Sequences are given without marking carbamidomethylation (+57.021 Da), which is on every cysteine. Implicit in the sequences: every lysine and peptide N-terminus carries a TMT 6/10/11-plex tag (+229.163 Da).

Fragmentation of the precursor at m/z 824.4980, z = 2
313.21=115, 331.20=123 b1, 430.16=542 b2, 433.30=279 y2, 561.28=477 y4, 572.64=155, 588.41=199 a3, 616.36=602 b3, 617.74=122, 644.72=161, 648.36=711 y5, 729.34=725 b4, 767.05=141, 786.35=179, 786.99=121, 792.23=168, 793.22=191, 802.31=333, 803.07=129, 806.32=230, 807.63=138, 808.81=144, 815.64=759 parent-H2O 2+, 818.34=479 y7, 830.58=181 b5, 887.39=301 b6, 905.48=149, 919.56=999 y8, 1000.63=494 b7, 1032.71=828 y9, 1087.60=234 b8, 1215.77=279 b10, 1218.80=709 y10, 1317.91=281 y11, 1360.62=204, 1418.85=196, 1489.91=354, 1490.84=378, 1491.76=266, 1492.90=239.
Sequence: TVWLTGLSGAGK (prob. 99%)
Calculated mass: 1646.9761 Da | Mass error: +3.2 ppm | Matched intensity: 69% | Bonds covered: 9 of 11 | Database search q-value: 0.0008 | Observed mass: 1646.981 Da | Peptide ends: one end was not made by the enzyme

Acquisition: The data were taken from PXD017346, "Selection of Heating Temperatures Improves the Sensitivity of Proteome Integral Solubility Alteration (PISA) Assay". The sample was prepared from Homo sapiens. Proteolytic enzyme: trypsin. Which instrument and fragmentation? Orbitrap Fusion and CID. Low-resolution MS/MS; allow 0.5 m/z on fragment masses.